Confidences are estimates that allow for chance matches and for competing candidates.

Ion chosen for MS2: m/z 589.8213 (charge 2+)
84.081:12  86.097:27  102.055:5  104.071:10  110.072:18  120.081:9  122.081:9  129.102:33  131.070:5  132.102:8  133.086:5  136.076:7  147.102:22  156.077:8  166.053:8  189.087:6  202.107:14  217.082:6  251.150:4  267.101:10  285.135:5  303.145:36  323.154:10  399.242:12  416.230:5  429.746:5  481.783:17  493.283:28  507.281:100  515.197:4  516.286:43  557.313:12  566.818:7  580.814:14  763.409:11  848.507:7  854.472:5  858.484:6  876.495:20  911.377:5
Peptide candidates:
1. SEYRVKIHF | 99%
Modifications: none; Molecular formula: C55H83N15O14; Precursor mass error: +3.1 ppm; Matched intensity: 54%; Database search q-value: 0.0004; Protein match: Rho GDP-dissociation inhibitor 2 (ARHGDIB, P52566)
Fragment assignments: 303.145 is y2; 416.230 is y3; 481.783 is y7^2; 217.082 is b2; 763.409 is b6; 876.495 is b7; 507.281 is b8^2; 285.135 is y2-H2O; 858.484 is b7-H2O; 429.746 is b7-H2O^2; 189.087 is a2; 580.814 is precursor-H2O^2; 251.150 is internal-IH; 84.081 is immonium K-NH3; 86.097 is immonium L/I; 102.055 is immonium E; 110.072 is immonium H; 120.081 is immonium F; 136.076 is immonium Y

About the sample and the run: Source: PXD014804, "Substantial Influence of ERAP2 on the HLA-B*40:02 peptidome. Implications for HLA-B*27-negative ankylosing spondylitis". Sample origin: Homo sapiens. The sample: strain: HMy2.C1R transfected with HLA-B*40:02; material: B lymphoblastoid cells; extract: HLA class I-bound peptides (W6/32 immunoaffinity, acid elution). No protease digestion was performed before the peptides were measured. The mass spectrometer used was Q Exactive, with HCD as the fragmentation method.